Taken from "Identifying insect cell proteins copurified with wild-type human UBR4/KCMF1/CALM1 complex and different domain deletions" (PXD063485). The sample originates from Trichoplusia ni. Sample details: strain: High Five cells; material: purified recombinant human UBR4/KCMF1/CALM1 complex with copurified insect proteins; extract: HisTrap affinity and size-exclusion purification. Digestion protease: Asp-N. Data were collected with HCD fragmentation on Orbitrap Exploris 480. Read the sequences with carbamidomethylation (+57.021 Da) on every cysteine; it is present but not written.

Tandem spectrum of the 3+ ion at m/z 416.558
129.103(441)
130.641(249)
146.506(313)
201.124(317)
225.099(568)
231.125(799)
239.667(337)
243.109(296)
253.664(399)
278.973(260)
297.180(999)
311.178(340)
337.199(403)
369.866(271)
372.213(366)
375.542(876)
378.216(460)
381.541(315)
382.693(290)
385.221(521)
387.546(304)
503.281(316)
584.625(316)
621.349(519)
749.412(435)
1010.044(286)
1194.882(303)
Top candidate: DLRVHQQKHS - 0.99
Molecular formula: C52H86N20O16
Monoisotopic mass: 1246.6531 Da
Intensity explained: 36%
Backbone bonds with an ion: 6 of 9
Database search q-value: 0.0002
Species: Trichoplusia ni
Neutral mass: 1246.652 Da
Order taken from the database: L2-R3, Q7-K8, H9-S10
Identified fragments:
129.103(441) unassigned
130.641(249) unassigned
146.506(313) unassigned
201.124(317) a2
225.099(568) y2-H2O
231.125(799) unassigned
239.667(337) unassigned
243.109(296) y2
253.664(399) unassigned
278.973(260) unassigned
297.180(999) unassigned
311.178(340) b5²⁺
337.199(403) unassigned
369.866(271) unassigned
372.213(366) unassigned
375.542(876) unassigned
378.216(460) y9³⁺
381.541(315) unassigned
382.693(290) y6²⁺
385.221(521) b3
387.546(304) unassigned
503.281(316) b8²⁺
584.625(316) unassigned
621.349(519) b5
749.412(435) b6
1010.044(286) unassigned
1194.882(303) unassigned